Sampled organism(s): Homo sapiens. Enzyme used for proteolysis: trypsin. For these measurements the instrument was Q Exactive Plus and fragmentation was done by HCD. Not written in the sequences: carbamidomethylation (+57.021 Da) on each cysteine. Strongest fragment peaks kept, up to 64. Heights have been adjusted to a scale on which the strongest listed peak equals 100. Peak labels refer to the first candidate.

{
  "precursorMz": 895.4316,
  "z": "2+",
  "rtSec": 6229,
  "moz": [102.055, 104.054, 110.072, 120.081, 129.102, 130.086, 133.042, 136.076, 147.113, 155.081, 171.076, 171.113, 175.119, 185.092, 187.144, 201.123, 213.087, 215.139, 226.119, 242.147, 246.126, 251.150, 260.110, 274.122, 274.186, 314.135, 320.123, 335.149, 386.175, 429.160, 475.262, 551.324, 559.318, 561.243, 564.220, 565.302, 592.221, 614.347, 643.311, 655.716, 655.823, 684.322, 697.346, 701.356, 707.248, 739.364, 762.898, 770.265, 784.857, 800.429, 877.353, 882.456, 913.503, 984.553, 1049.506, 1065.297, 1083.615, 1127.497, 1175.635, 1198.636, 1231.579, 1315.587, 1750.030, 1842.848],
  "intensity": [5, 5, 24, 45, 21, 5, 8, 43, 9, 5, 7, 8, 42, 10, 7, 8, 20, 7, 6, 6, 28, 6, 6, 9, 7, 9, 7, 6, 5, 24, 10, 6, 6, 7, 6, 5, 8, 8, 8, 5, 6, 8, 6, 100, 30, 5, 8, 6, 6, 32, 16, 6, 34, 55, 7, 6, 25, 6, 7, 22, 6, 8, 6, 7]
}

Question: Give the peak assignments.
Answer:
m/z 102.06: E immonium
m/z 136.08: Y immonium
m/z 171.11: internal-VA
m/z 175.12: y(1)
m/z 185.09: a(2)
m/z 213.09: b(2)
m/z 274.19: y(2)
m/z 314.14: b(3)
m/z 429.16: b(4)
m/z 475.26: y(4)
m/z 592.22: b(5)
m/z 684.32: y(6)-NH3
m/z 701.36: y(6)
m/z 707.25: b(6)
m/z 800.43: y(7)
m/z 877.35: b(8)
m/z 913.50: y(8)
m/z 984.55: y(9)
m/z 1083.62: y(10)
m/z 1198.64: y(11)
m/z 1315.59: b(12)

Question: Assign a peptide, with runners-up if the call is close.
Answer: {"PDTDYDVALVPESNVR": "99%"}

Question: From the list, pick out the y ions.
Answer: y1, y2, y4, y6, y7, y8, y9, y10 and y11.